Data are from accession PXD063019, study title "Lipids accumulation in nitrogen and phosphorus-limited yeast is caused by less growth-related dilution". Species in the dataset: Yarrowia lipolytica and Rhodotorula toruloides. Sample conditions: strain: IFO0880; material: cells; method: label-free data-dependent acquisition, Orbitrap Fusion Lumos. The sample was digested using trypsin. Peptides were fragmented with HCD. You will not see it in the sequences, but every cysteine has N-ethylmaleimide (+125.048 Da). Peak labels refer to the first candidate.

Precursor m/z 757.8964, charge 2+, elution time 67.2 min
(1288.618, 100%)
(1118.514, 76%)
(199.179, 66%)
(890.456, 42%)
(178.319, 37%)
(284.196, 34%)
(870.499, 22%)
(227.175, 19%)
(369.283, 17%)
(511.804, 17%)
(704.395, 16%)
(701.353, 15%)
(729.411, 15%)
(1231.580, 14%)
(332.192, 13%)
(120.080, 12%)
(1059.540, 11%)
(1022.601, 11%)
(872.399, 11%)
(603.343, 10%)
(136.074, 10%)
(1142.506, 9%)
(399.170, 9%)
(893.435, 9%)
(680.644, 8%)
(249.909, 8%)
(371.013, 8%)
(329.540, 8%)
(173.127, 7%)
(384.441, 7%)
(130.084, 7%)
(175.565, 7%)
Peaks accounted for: y_12 (1288.618); y_10 (1118.514); a_2 (199.179); y_9 (890.456); b_3 (284.196); b_2 (227.175); y_7 (704.395); y_13++ (701.353); y_3 (332.192); y_6 (603.343); GLC internal (399.170); y_1-NH3 (130.084)
Candidate peptides:
#1 IIGLCGETSLANAK (confidence 99%)
PTMs: only the fixed ones
Chemical formula: C65H111N17O22S
Calculated mass: 1513.7810 Da
Backbone bonds with an ion: 8 of 13
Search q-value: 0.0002
Order not shown by the fragments: G6-E7, S9-A11, N12-K14